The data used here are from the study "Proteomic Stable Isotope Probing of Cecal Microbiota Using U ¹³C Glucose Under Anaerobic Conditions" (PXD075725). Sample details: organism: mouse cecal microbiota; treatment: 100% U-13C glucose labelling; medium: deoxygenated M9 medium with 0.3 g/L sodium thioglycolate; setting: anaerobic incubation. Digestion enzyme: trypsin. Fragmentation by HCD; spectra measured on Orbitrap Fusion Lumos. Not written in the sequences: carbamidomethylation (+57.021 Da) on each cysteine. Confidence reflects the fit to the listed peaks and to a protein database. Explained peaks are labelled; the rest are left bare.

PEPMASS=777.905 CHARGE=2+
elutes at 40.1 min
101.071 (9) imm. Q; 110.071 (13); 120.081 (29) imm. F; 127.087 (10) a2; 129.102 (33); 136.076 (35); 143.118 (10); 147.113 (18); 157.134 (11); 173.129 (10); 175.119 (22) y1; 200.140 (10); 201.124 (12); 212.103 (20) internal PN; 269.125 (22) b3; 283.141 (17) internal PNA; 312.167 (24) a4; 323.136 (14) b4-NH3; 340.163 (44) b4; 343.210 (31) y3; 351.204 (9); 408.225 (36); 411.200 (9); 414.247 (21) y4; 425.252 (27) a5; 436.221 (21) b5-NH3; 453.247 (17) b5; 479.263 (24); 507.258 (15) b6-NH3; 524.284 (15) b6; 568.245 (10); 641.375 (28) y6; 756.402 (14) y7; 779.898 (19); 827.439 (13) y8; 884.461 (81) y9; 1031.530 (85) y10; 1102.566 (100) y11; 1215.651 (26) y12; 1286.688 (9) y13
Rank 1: GPNALAFGADQVAPAR
Match probability: 0.99
Next best: n/a
Theoretical neutral mass: 1553.7950 Da; Precursor neutral mass: 1553.795 Da